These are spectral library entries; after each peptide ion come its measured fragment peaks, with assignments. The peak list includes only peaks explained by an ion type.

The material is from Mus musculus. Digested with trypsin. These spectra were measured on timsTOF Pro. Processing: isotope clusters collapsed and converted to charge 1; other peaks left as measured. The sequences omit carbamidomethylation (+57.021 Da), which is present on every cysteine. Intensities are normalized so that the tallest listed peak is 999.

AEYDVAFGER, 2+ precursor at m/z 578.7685
361.176 116 y3
408.138 57 int EYD
479.168 103 b4
508.248 513 y4
534.735 73 y9-NH3^2
678.357 999 y6
793.384 701 y7
956.449 804 y8
Match probability: 0.98

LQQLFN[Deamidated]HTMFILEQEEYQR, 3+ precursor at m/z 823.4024
242.148 45 b2
303.180 49 y2
370.206 207 b3
466.239 104 y3
483.292 105 b4
491.215 53 y7^2
595.280 213 y4
604.303 49 y9^2
622.298 38 b10-H2O^2
724.326 286 y5
808.913 43 b13^2
817.408 35 precursor-H2O^3
834.389 35 y6-H2O
835.370 90 y6-NH3
852.384 608 y6
882.449 44 b7
981.425 508 y7
1094.505 513 y8
1207.584 49 y9
1233.604 75 a10
1261.602 250 b10
1346.689 127 a11
1357.649 113 b11-NH3
1374.685 403 b11
1487.781 88 b12
1821.817 61 y14-NH3
1838.840 258 y14
1968.903 116 y15-NH3
1985.913 515 y15
2080.973 83 y16-H2O
2098.995 460 y16
2210.035 633 y17-NH3
2227.050 999 y17
2338.101 107 y18-NH3
Match probability: 0.95